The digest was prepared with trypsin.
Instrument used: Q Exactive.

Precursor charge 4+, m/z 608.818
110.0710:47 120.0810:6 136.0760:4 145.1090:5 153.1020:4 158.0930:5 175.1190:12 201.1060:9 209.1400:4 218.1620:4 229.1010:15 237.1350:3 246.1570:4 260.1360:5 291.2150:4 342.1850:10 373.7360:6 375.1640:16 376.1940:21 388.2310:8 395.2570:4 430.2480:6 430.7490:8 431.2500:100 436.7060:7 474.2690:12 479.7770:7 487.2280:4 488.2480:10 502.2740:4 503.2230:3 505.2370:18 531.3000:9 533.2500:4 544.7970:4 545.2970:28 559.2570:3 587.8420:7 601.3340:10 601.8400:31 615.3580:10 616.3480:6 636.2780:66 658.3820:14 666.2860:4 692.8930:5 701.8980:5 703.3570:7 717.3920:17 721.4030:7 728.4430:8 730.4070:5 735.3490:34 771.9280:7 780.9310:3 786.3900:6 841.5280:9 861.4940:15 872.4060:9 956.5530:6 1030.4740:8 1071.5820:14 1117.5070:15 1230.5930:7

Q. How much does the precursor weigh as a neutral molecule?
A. Multiplying (m/z − 1.00728) by 4 gives a neutral mass of 2431.243 Da.

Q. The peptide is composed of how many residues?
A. Its length is 20 residues.

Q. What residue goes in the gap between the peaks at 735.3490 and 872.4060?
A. gap=137.0570; residue=histidine (H); residue mass=137.0589

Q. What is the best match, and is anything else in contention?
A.
#1 [+144.1021]-TLDK[+144.1021]DPMLLSGTHVMEGSGR | near certain

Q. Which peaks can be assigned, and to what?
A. 110.0710 -> immonium H, 145.1090 -> cleaved tag, 158.0930 -> y1-NH3, 175.1190 -> y1, 201.1060 -> internal PM-CO, 209.1400 -> internal HV-CO, 218.1620 -> a1, 229.1010 -> internal PM, 237.1350 -> internal HV, 246.1570 -> b1, 342.1850 -> internal PML, 373.7360 -> b4++, 376.1940 -> y4, 388.2310 -> internal DK[+144.1021], 431.2500 -> b5++, 436.7060 -> y8++, 474.2690 -> b3, 479.7770 -> b6++, 487.2280 -> y9++, 505.2370 -> y5, 545.2970 -> b7++, 559.2570 -> y11++, 601.8400 -> b8++, 636.2780 -> y6, 658.3820 -> b9++, 692.8930 -> b10-H2O++, 701.8980 -> b10++, 721.4030 -> b11-H2O++, 730.4070 -> b11++, 735.3490 -> y7, 771.9280 -> b12-H2O++, 780.9310 -> b12++, 786.3900 -> y15++, 861.4940 -> b5, 872.4060 -> y8, 1030.4740 -> y10, 1071.5820 -> b7-H2O, 1117.5070 -> y11, 1230.5930 -> y12

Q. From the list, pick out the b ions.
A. b1, b3, b4, b5, b6, b7, b8, b9, b10, b11 and b12.